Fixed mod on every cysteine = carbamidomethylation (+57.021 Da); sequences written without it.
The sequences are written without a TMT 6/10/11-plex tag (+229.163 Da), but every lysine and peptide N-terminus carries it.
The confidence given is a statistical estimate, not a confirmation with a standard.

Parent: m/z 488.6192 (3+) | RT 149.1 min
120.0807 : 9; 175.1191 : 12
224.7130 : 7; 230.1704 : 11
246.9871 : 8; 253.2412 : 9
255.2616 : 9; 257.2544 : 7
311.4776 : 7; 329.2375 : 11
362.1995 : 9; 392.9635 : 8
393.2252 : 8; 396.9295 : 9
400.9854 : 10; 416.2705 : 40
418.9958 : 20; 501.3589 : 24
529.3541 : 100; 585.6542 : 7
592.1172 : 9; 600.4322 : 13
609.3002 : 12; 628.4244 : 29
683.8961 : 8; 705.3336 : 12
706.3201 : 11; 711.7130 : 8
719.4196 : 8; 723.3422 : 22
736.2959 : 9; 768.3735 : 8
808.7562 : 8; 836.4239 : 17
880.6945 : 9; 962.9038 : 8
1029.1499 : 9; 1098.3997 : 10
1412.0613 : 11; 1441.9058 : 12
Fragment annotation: 120.0807 (immonium F), 175.1191 (y1), 230.1704 (cleaved tag), 329.2375 (b1), 393.2252 (y3), 416.2705 (b2), 501.3589 (a3), 529.3541 (b3), 600.4322 (a4), 609.3002 (y5), 628.4244 (b4), 705.3336 (y6-H2O), 706.3201 (y6-NH3), 723.3422 (y6), 836.4239 (y7)
Top candidate: VSLVLNSEAFR - 0.99
Modified residues: only the fixed ones | Molecular formula: C63[13C]4H111N16[15N]O19 | Calculated mass: 1462.8347 Da | Precursor mass error: +0.8 ppm | Share of listed intensity explained: 59% | Bonds covered: 8 of 10 | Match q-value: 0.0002 | Source protein: Adducin (MGAL_10B092214, A0A8B6HF54) | Location: 50-60 | Measured neutral mass: 1462.836 Da | Residues whose order the peaks leave open: S7-E8, A9-F10

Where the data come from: Material from Mytilus galloprovincialis was analysed. Recorded for this sample: run type: fraction series; material: gills; mixed conditions: control, solvent control (acetone) and TDCPP 10 µg/L at 7 and 28 days; extract: high pH reversed-phase peptide fraction; fraction: fraction 7. Enzymatic digestion was performed using trypsin. Tandem mass spectra were obtained on LTQ Orbitrap Elite.